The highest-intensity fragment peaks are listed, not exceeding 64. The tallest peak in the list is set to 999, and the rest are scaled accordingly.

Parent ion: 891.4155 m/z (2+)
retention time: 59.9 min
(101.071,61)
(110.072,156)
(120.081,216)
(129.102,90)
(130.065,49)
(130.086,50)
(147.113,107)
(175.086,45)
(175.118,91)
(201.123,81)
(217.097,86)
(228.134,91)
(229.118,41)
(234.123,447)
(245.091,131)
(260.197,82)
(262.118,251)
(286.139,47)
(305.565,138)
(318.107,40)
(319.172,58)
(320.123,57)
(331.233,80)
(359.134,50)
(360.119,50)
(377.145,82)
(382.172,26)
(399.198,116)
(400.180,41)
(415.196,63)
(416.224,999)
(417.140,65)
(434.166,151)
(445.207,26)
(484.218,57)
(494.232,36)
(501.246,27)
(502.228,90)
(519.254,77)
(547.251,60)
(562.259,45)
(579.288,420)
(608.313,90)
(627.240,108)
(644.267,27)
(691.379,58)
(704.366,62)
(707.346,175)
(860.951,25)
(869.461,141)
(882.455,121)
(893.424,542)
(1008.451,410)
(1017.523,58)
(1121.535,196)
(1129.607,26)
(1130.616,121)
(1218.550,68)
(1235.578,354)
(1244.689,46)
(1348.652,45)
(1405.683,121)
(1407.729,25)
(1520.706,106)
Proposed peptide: NFDGLNLDWQYPGSR
Chance of being right: 0.99
Chemical formula: C80H112N22O25 | Theoretical neutral mass: 1780.8169 Da | Mass error: -0.3 ppm | Explained intensity: 73% | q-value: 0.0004 | Precursor neutral mass: 1780.816 Da
Assigned peaks:
y4	416.224
y7	893.424
a2	234.123
y5	579.288
y8	1008.451
y10	1235.578
b2	262.118
imm F	120.081
y9	1121.535
y6	707.346
b4	434.166
b2-NH3	245.091
y12	1405.683
y4-NH3	399.198
y1	175.118
LN internal	228.134
b3	377.145
LD-CO internal	201.123
a5	519.254
y10-NH3	1218.550
b4-NH3	417.140
LDW internal	415.196
imm Q	101.071
b5	547.251
y3	319.172
FDG internal	320.123
b3-H2O	359.134
b3-NH3	360.119
DGL internal	286.139
y5-NH3	562.259
y11	1348.652
DGLN internal	400.180
LD internal	229.118
b6-NH3	644.267

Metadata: The sample material stems from Mus musculus. Proteolysis: trypsin. How were the ions fragmented? By HCD.